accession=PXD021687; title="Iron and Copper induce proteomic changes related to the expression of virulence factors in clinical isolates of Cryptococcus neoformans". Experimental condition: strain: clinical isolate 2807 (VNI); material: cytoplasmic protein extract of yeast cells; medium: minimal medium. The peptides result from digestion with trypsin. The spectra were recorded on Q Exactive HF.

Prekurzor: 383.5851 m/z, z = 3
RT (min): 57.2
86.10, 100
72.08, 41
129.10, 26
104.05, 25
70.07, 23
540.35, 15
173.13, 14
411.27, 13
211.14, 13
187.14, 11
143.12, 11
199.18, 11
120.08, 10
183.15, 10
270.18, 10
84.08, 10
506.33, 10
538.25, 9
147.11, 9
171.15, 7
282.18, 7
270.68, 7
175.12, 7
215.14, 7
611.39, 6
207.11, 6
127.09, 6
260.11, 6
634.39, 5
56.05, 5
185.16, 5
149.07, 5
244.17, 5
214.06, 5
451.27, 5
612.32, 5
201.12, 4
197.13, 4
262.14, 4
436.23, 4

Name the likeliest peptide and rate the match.
LTIPLAPAKPK
Confidence in the match: confident, 99%

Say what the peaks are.
- 70.07: imm. P
- 84.08: imm. K-NH3
- 86.10: imm. L/I
- 129.10: y(1)-H2O
- 147.11: y(1)
- 183.15: int. IP-CO
- 187.14: a(2)
- 197.13: b(2)-H2O
- 211.14: int. IP
- 215.14: b(2)
- 244.17: y(2)
- 270.68: y(5)++
- 282.18: int. PLA
- 411.27: y(8)++
- 540.35: y(5)
- 611.39: y(6)

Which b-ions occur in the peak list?
b2.

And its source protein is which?
Ubiquitin-activating enzyme E1-like (CNAG_05896, J9VS24), residues 584 to 594.

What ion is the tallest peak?
The m/z 86.10 peak is imm. L/I, meaning the immonium ion of leucine or isoleucine.